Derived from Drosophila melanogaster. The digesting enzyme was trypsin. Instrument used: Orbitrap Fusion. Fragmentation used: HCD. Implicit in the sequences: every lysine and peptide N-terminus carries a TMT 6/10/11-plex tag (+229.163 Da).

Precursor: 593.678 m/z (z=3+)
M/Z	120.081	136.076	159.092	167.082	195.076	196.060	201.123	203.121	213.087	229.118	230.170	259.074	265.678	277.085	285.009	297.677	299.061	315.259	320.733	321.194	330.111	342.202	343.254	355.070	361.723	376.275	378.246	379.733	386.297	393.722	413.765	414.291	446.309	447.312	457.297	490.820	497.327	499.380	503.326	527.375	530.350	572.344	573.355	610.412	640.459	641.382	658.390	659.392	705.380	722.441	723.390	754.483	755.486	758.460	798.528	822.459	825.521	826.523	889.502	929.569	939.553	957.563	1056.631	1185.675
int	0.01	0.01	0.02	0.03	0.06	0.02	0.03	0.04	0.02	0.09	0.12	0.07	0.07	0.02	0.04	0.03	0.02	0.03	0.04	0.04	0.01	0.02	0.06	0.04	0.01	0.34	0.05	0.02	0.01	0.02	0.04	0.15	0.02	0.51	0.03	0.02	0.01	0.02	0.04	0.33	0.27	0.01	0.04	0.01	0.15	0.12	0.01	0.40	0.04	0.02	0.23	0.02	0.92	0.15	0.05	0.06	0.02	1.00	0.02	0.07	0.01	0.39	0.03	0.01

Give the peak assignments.
376.275 y1 +K; 447.312 y2 +A; 297.677 y3++ +M[+15.9949]; 723.390 y4 +E; 822.459 y5 +V; 343.254 b1 +L; 414.291 b2 +A; 527.375 b3 +L; 640.459 b4 +L; 755.486 b5 +D; 826.523 b6 +A; 957.563 b7 +M; 1056.631 b8 +V; 1185.675 b9 +E; 530.350 y3-CH4SO; 265.678 y3-CH4SO++; 659.392 y4-CH4SO; 705.380 y4-H2O; 758.460 y5-CH4SO; 889.502 y6-CH4SO; 939.553 b7-H2O; 315.259 a1; 386.297 a2; 499.380 a3; 798.528 a6; 929.569 a7; 572.344 precursor-CH4SO+++; 201.123 int(LD-CO); 229.118 int(LD); 259.074 int(EM[+15.9949]-H2O); 277.085 int(EM[+15.9949]); 342.202 int(LLD); 230.170 whole tag

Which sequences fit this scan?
{"LALLDAMVEM[+15.9949]AK": 0.99}

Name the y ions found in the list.
y1, y2, y3, y4 and y5.

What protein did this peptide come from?
Cytochrome P450 4g1 (Cyp4g1, Q9V3S0), residues 324 to 335.